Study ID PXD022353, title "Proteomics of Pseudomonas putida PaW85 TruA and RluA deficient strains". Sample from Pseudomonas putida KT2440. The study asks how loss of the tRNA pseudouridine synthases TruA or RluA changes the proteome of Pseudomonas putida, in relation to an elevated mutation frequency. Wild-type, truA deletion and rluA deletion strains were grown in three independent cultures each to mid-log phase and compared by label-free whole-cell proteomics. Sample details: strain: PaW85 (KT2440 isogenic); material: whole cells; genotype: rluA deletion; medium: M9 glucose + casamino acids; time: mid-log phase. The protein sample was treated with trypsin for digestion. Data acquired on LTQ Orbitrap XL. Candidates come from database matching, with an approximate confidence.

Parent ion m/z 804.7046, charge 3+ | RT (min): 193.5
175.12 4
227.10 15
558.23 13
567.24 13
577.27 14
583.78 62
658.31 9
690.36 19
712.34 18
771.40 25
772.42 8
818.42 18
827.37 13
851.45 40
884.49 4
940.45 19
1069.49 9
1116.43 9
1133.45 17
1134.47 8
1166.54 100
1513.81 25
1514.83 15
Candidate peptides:
1) QDDKDIDTSDIPELDQDFFR: strong
Mods: none
Molecular formula: C103H154N26O41
Calculated monoisotopic mass: 2411.0765 Da
Precursor error: +6.4 ppm
Backbone bonds with an ion: 7 of 19
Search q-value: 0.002
Species: Pseudomonas putida
Precursor neutral mass: 2411.092 Da
Peak assignments: y9 1166.54, y9 2+ 583.78, y7 940.45, y5 712.34, b10 1133.45, int. PE 227.10, b10-H2O 2+ 558.23, y6 827.37, b10 2+ 567.24, b10-NH3 1116.43, y8 1069.49, y1 175.12